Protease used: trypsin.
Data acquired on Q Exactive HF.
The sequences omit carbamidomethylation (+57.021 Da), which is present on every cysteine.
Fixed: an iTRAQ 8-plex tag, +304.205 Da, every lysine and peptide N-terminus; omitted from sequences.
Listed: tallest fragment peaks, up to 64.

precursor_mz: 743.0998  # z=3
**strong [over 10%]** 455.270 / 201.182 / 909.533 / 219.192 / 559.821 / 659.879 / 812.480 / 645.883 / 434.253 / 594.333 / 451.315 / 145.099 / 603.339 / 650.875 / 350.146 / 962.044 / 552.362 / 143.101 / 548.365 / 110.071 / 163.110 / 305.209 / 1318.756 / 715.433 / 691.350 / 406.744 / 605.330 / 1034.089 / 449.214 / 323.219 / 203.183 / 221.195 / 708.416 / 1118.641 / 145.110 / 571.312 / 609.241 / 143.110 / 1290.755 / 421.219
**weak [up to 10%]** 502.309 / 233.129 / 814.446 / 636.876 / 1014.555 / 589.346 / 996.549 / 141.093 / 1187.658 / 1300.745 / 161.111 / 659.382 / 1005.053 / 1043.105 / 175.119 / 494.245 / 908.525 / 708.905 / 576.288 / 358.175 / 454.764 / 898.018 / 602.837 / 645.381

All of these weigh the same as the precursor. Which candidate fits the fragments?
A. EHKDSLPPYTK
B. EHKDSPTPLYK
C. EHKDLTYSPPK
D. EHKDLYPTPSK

Answer: A (EHKDSLPPYTK). b and y ion matches: 15 for A, 7 for B, 9 for C and 7 for D.

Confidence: 0.99
What each peak is:
y5++ 455.270
y5 909.533
b4++ 559.821
b6++ 659.879
y4 812.480
b1 434.253
b5-H2O++ 594.333
y1 451.315
b5++ 603.339
b6-H2O++ 650.875
y2 552.362
immonium H 110.071
tag ion 305.209
b6 1318.756
y3 715.433
y4++ 406.744
b4 1118.641
b2 571.312
a6 1290.755
b3++ 502.309
b5-H2O 1187.658
b6-H2O 1300.745
internal PPY 358.175